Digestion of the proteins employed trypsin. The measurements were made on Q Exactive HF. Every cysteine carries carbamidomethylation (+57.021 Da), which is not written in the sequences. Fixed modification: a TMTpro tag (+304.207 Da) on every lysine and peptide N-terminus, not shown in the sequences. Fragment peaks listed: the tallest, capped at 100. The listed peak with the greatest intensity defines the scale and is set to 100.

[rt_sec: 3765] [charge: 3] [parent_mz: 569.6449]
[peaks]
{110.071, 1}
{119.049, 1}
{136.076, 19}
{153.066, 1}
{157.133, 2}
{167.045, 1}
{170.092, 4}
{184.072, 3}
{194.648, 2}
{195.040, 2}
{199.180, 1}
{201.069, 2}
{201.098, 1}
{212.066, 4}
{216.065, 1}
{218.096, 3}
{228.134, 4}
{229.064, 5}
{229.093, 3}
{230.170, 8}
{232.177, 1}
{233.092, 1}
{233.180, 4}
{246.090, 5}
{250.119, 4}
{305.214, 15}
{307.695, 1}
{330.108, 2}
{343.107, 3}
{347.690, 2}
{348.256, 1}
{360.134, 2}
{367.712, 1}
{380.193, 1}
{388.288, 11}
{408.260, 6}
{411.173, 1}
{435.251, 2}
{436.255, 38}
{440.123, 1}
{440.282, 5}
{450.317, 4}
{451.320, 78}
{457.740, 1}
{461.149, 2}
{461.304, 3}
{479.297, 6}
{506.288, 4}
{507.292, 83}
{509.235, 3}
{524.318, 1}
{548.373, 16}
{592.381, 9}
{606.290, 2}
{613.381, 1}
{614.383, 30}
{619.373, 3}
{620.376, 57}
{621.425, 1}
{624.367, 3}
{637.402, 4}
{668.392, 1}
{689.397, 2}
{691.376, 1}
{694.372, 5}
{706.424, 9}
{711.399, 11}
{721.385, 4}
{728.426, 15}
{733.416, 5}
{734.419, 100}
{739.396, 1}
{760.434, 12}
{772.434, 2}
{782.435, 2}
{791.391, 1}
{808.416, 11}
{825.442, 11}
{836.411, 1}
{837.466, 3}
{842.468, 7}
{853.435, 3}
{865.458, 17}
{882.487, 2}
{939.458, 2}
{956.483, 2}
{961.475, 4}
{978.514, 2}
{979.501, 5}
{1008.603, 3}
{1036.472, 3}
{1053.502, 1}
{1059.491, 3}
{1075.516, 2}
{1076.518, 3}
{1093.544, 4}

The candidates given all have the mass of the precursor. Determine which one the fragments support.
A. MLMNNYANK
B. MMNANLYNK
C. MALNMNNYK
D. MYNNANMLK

C
The b and y ion matches total 2 for A, 4 for B, 12 for C and 2 for D.

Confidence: 99%
Annotation:
b4: 734.419
b2: 507.292
y1: 451.320
b3: 620.376
b1: 436.255
y2: 614.383
immonium Y: 136.076
b5: 865.458
y3: 728.426
cleaved tag: 305.214
y4-NH3: 825.442
y3-NH3: 711.399
a4: 706.424
a3: 592.381
y4: 842.468
a2: 479.297
a1: 408.260
internal-NM: 246.090
b6: 979.501
internal-LN: 228.134
b7: 1093.544
internal-NM-CO: 218.096
internal-NN: 229.093
a5: 837.466
b7-NH3: 1076.518
internal-NMN: 360.134
y5-NH3: 956.483
y2^2: 307.695
internal-NN-CO: 201.098